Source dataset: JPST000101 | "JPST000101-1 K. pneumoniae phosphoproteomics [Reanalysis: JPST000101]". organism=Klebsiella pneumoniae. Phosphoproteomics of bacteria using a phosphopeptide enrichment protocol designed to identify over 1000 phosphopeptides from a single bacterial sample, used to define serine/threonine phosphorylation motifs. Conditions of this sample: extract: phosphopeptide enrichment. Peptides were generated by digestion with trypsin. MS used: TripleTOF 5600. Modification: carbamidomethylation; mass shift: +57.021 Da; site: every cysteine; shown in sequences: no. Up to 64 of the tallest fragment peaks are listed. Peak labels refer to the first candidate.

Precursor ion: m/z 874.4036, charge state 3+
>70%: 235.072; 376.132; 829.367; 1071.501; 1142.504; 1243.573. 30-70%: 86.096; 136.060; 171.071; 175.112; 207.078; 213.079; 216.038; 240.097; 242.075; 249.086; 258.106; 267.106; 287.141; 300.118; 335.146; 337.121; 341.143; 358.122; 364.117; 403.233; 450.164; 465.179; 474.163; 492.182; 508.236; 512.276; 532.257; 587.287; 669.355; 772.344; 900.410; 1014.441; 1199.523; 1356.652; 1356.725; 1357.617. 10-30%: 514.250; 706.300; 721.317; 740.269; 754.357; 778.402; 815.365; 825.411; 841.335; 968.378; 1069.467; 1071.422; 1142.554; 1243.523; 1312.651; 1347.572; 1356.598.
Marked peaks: y3 403.233, y6 829.367, y7 900.410, y8 1014.441, y10 1142.504, y11 1243.573, y12 1356.652, b2 235.072, b3 364.117, b4 492.182, b6 706.300, b3-CH4SO 300.118, b4-H2O 474.163, a2 207.078, int CSQ-H2O 358.122, int CSQ 376.132, imm L/I 86.096
ID: M(+15.99)SEQITCSQALLTAGNACHEIDR - almost certain
Mods: oxidation on M1
Calculated monoisotopic mass: 2620.1680 Da
Error: +8.0 ppm
Measured neutral mass: 2620.189 Da